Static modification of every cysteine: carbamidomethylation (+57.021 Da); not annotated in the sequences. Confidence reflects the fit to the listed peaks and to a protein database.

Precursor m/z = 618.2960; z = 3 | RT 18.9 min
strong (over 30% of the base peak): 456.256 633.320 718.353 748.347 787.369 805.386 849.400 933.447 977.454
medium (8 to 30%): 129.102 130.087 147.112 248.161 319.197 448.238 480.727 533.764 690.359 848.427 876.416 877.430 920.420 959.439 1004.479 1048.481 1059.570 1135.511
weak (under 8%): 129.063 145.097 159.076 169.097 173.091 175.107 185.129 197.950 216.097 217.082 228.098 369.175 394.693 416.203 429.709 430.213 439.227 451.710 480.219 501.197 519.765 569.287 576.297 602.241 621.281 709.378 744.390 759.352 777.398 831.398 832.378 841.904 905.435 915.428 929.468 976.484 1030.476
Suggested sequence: RLADM[Dioxidation]VSAGATDGQEATK
Match confidence: 80%
Next best: n/a
Measured neutral mass: 1851.866 Da
Peak identities: 787.369 [b7-H2O]; 849.400 [y8]; 933.447 [b9]; 633.320 [y6]; 748.347 [y7]; 977.454 [y10]; 805.386 [b7]; 718.353 [b6]; 456.256 [b4]; 959.439 [y10-H2O]; 1004.479 [b10]; 690.359 [a6]; 129.102 [y1-H2O]; 876.416 [b8]; 920.420 [y9]; 848.427 [a8]; 130.087 [y1-NH3]; 147.112 [y1]; 448.238 [y4]; 1048.481 [y11]; 319.197 [y3]; 1135.511 [y12]; 248.161 [y2]; 217.082 [int(TD)]; 976.484 [a10]; 1030.476 [y11-H2O]; 173.091 [int(AT)]; 915.428 [b9-H2O]; 159.076 [int(SA)]; 216.097 [int(SAG)]; 145.097 [int(AT-CO)]; 832.378 [y8-NH3]; 429.709 [b8-H2O++]; 185.129 [int(LA)]; 576.297 [y5]; 439.227 [b4-NH3]; 451.710 [y9-H2O++]; 480.219 [y10-H2O++]

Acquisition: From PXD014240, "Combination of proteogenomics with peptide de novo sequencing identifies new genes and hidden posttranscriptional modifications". Species sampled: Sordaria macrospora. The sample: strain: R19027 (wild type); genotype: wild type; genome: PRJNA391581; material: mycelium; time: 7 days; medium: BMM liquid medium; method: trypsin digestion, pH 8. Protein cleavage by trypsin.